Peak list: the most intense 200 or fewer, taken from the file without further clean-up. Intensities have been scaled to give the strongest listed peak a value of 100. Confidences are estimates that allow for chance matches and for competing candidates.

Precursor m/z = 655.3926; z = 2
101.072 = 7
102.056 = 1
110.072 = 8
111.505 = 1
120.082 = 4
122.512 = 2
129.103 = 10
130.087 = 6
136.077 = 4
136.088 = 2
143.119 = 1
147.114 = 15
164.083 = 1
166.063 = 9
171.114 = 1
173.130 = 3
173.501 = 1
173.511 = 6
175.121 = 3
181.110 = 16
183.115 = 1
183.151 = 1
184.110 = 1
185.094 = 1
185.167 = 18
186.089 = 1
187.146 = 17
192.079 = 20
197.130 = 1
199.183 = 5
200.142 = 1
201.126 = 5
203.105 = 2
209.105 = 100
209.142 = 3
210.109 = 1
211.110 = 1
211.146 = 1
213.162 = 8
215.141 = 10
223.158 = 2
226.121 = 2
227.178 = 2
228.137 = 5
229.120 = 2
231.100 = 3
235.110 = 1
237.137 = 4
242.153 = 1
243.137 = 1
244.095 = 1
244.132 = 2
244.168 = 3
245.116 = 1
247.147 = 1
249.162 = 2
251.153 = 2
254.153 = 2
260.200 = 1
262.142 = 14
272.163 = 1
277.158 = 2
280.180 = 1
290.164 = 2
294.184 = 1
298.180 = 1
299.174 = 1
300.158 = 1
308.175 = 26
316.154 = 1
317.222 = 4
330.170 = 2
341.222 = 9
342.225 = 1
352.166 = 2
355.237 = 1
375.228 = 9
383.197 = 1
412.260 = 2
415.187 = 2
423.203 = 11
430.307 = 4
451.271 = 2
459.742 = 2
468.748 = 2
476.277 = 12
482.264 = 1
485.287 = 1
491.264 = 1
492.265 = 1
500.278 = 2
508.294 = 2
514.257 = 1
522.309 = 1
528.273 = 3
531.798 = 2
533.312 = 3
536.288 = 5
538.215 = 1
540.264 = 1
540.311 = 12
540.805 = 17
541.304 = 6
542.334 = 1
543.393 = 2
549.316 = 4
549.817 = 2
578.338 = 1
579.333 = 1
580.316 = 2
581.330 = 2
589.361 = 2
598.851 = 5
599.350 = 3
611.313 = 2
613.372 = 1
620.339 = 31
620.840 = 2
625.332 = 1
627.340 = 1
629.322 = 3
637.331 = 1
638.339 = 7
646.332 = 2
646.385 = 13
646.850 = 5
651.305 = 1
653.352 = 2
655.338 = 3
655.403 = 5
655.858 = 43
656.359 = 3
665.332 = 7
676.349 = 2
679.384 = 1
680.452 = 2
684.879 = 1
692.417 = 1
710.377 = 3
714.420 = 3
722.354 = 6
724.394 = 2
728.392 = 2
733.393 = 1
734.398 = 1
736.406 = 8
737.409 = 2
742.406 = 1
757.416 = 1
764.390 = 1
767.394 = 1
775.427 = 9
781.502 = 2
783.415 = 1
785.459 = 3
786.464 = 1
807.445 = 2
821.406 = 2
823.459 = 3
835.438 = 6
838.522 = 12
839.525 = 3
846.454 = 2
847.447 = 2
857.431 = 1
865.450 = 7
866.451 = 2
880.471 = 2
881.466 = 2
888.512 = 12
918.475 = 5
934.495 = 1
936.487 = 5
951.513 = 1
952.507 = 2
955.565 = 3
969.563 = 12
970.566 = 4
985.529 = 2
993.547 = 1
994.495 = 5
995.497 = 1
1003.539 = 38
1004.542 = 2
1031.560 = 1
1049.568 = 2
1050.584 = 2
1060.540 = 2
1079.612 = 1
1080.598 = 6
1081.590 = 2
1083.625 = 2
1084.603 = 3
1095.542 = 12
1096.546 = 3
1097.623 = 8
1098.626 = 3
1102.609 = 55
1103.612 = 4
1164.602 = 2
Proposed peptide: IVQMGTHILGIK
Match probability: 99%
PTMs: none | Chemical formula: C59H104N16O15S | Precursor mass error: +9.1 ppm | Backbone bonds with an ion: 11 of 11 | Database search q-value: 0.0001 | Measured neutral mass: 1308.771 Da
Fragment matches:
147.114: y1
260.200: y2
317.222: y3
430.307: y4
543.393: y5
680.452: y6
781.502: y7
838.522: y8
969.563: y9
485.287: y9^2
1097.623: y10
549.316: y10^2
598.851: y11^2
213.162: b2
341.222: b3
767.394: b7
1050.584: b10
129.103: y1-18
130.087: y1-17
476.277: y9-18^2
1079.612: y10-18
1080.598: y10-17
540.311: y10-18^2
540.805: y10-17^2
185.167: a2
646.385: parent-18^2
101.072: imm(Q)
110.072: imm(H)
342.225: b3 isotope
541.304: y10-17^2 isotope
549.817: y10^2 isotope
599.350: y11^2 isotope
839.525: y8 isotope
970.566: y9 isotope
1098.626: y10 isotope
Likely also present: AHVDLEGLTLDK [z=2] - b2 209.105, y2 262.142, b3 308.175, y3 375.228, b4 423.203, b5 536.288, y5 589.361, b6 665.332, b7 722.354, y7 775.427, b8 835.438, y8 888.512, b9 936.487, y9 1003.539, b10 1049.568, y10 1102.609, b11 1164.602

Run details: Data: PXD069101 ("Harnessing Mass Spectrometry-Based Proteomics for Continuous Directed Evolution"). Organism: Saccharomyces cerevisiae. Sample conditions: method: nano C18 LC, Orbitrap Fusion DDA, label-free. The sample was digested using trypsin. For these spectra the fragmentation method was HCD.